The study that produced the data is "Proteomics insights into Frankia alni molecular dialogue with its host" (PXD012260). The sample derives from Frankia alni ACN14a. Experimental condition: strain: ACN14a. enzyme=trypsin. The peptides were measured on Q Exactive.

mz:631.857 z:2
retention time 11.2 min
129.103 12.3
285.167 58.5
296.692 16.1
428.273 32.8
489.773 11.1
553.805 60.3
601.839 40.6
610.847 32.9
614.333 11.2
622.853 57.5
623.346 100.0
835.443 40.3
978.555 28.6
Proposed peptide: GARPPAAVDRPR
Match probability: 0.60
Measured neutral mass: 1261.699 Da
Explained peaks: 428.273 = y3 +RPR, 978.555 = y9, 489.773 = y9^2, 285.167 = b3 +GAR, 835.443 = b9, 622.853 = p-18^2, 623.346 = p-17^2